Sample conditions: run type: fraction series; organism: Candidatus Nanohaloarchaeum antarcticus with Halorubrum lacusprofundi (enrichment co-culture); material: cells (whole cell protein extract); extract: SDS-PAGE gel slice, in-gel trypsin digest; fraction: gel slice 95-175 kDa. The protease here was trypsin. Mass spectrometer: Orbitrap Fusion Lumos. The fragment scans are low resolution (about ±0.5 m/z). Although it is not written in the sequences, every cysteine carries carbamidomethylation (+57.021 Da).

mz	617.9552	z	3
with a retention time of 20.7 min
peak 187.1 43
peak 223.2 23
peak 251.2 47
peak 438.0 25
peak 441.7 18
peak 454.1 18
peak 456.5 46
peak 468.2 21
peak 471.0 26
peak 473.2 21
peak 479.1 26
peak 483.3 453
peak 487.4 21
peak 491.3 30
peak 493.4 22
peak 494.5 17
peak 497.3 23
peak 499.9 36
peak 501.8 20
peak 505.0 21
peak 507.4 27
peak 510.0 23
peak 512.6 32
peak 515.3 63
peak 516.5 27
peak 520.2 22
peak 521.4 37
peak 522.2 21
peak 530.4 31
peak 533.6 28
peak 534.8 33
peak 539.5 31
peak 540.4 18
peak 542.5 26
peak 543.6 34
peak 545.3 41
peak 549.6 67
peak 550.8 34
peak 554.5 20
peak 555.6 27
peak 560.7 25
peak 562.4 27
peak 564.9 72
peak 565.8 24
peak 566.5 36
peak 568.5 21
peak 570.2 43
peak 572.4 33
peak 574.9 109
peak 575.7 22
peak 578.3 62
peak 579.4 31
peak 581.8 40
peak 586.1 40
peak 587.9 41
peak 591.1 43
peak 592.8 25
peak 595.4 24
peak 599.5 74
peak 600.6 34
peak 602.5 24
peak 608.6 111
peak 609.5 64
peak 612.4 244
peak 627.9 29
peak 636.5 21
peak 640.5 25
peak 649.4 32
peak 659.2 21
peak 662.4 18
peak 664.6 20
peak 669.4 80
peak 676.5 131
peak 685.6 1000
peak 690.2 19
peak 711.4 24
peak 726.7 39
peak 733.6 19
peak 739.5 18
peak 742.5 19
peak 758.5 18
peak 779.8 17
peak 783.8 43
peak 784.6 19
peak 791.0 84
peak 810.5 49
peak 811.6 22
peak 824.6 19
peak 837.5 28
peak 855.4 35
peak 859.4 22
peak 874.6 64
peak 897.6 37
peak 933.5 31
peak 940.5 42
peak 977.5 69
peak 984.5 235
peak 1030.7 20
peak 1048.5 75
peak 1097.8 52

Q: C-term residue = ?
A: Arginine, written R.

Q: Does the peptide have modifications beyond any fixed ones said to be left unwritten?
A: No modifications to list.

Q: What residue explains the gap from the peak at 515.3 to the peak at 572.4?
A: The distance between the peaks is 57.1, which fits the residue mass of glycine (G), 57.0.

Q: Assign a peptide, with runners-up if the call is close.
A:
1. ERNDGSPRPMNDPNPR (high, 99%)

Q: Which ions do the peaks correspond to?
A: 685.6 b12++, 483.3 y4, 676.5 b12-H2O++, 574.9 y15+++, 791.0 b14++, 515.3 b4, 940.5 y8, 572.4 b5, 659.2 b6